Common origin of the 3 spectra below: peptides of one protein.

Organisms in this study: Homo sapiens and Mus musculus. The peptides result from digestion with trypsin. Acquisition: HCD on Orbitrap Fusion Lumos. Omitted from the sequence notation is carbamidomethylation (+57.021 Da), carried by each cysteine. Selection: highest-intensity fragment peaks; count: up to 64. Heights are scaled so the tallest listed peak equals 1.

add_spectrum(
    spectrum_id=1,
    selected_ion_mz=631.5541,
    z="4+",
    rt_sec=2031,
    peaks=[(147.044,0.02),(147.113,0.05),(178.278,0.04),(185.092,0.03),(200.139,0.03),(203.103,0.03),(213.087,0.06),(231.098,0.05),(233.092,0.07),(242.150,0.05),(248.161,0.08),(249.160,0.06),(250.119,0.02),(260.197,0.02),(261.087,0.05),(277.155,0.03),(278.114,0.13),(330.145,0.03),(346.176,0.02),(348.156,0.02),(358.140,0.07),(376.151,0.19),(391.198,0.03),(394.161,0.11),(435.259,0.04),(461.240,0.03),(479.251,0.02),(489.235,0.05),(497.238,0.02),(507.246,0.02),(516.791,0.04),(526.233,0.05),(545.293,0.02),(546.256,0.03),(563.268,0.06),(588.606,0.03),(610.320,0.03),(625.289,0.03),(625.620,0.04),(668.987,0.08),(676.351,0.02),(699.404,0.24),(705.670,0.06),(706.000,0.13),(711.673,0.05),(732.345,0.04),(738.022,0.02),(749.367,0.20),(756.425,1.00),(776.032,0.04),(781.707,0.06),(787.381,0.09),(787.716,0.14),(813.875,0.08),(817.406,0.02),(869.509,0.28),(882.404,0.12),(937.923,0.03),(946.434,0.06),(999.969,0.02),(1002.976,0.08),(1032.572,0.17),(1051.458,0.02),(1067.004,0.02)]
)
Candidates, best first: {"YNLQLQHYCERDNLIGEETK": "very strong, 99%"}
Ion assignments: 749.367 y18^3; 787.716 y19^3 iso1; 278.114 b2; 882.404 y14^2; 787.381 y19^3; 248.161 y2; 668.987 y16^3; 813.875 y13^2; 1002.976 y16^2; 946.434 y15^2; 563.268 y5; 147.113 y1; 711.673 y17^3; 261.087 b2-NH3; 732.345 y12^2; 391.198 b3; 588.606 y14^3; 937.923 y15-NH3^2; 1067.004 y17^2; 250.119 a2; 676.351 y6
Probable co-eluting peptide: ETYLGPNEVLK (2+, m/z 631.83): 231.098 b2; 260.197 y2; 394.161 b3; 507.246 b4; 699.404 y6; 756.425 y7; 869.509 y8; 1032.572 y9

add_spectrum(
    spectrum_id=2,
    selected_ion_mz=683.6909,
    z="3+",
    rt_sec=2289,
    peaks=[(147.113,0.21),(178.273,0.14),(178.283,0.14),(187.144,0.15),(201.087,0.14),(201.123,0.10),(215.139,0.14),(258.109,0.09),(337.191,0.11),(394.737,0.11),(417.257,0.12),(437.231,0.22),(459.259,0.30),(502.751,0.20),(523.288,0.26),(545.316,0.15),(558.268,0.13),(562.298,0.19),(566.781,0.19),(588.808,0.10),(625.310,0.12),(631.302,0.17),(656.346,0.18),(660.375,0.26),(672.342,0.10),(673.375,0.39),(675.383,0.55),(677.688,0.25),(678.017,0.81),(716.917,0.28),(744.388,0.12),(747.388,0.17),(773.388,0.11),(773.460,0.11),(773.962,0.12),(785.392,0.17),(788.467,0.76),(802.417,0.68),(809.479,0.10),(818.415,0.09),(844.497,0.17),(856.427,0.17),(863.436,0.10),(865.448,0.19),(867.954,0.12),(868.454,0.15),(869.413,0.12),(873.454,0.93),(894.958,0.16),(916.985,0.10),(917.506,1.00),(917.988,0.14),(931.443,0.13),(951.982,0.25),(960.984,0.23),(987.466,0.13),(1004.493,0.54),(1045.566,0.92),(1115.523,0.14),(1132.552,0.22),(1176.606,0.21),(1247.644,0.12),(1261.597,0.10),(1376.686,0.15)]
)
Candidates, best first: {"YRLELLEQMAEQQRNK": "very strong, 99%"}
Ion assignments: 917.506 b7; 873.454 y7; 1045.566 b8; 678.017 parent-NH3^3; 788.467 b6; 802.417 y6; 675.383 b5; 1004.493 y8; 673.375 y5; 459.259 b7^2; 523.288 b8^2; 951.982 b15^2; 677.688 parent-H2O^3; 437.231 y7^2; 1132.552 y9; 1176.606 b9; 147.113 y1; 502.751 y8^2; 566.781 y9^2; 865.448 y14^2; 562.298 b4; 656.346 y5-NH3; 856.427 y7-NH3; 631.302 y10^2; 785.392 y6-NH3; 894.958 b14^2; 545.316 y4; 1376.686 b11; 201.087 internal AE; 1115.523 y9-NH3; 558.268 y9-NH3^2; 987.466 y8-NH3; 744.388 y12^2; 1247.644 b10; 417.257 y3; 394.737 b6^2; 337.191 y5^2; 1261.597 y10; 588.808 b9^2; 258.109 internal EQ

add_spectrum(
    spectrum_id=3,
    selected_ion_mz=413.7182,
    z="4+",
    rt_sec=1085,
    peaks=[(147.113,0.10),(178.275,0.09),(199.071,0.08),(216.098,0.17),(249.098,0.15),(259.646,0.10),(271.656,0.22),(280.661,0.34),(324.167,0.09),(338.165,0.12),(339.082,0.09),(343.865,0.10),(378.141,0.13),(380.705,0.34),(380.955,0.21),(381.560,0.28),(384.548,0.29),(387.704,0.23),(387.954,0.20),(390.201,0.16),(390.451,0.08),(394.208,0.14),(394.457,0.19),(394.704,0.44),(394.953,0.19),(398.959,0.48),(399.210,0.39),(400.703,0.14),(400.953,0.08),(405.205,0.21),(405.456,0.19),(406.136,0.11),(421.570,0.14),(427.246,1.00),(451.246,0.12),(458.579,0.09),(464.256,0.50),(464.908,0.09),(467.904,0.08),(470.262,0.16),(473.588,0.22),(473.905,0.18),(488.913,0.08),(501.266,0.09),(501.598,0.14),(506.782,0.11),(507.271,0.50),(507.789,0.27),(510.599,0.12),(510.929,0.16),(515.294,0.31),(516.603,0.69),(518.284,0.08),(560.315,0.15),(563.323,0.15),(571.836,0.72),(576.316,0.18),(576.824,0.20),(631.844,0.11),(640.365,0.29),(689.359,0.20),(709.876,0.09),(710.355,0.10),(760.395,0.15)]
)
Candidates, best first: {"NEEHIRLAEERQK": "very strong, 99%"}
Ion assignments: 427.246 y10^3; 571.836 y9^2; 280.661 y4^2; 380.705 y6^2; 515.294 y8^2; 640.365 y10^2; 381.560 y9^3; 271.656 y4-H2O^2; 689.359 y5; 216.098 a2; 470.262 y11^3; 563.323 y9-NH3^2; 560.315 y4; 760.395 y6; 506.782 y8-NH3^2; 147.113 y1; 343.865 y8^3

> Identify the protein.
Centrosome and spindle pole-associated protein 1 (CSPP1, Q1MSJ5, Homo sapiens).

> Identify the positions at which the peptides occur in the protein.
YRLELLEQMAEQQRNK (423-438), NEEHIRLAEERQK (832-844), YNLQLQHYCERDNLIGEETK (857-876).

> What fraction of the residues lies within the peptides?
That is 49 of 1256 residues, so 4%.